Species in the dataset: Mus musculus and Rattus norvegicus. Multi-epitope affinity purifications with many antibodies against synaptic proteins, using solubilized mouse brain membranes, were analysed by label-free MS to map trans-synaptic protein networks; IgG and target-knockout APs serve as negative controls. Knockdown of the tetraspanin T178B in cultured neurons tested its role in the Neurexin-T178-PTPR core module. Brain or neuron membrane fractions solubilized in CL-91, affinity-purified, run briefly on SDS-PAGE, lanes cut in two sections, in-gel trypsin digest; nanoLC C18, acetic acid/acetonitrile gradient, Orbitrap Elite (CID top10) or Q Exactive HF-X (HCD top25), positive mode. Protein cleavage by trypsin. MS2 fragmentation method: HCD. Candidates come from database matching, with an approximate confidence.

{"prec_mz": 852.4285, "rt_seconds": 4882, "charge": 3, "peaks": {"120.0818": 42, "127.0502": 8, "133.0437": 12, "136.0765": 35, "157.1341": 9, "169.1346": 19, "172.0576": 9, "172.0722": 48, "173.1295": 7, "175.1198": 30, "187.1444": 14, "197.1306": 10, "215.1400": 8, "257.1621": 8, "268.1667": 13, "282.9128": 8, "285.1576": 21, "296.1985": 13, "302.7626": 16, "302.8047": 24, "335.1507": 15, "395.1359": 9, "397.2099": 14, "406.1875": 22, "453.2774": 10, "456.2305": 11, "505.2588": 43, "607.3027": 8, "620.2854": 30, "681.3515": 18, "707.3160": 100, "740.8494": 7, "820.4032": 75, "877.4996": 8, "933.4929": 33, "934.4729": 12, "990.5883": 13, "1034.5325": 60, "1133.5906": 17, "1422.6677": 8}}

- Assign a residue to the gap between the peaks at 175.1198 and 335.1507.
  The spacing comes out at 160.0309. That corresponds to cysteine (C) with carbamidomethylation, residue mass 160.0306.

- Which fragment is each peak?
  m/z 120.0818: imm. F
m/z 133.0437: imm. C(cam)
m/z 169.1346: int. PV-CO
m/z 172.0722: b2
m/z 175.1198: y1
m/z 187.1444: int. TL-CO
m/z 197.1306: int. PV
m/z 215.1400: int. TL
m/z 257.1621: a3
m/z 268.1667: int. PVA
m/z 285.1576: b3
m/z 335.1507: y2
m/z 397.2099: int. PVAE
m/z 406.1875: y3
m/z 505.2588: y4
m/z 620.2854: y5
m/z 681.3515: b7
m/z 707.3160: y6
m/z 820.4032: y7
m/z 933.4929: y8
m/z 1034.5325: y9
m/z 1133.5906: y10
m/z 1422.6677: b13

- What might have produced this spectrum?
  {"GNLPVAESFSFC[+57.0215]LVTLLSDVAC[+57.0215]R": 0.99}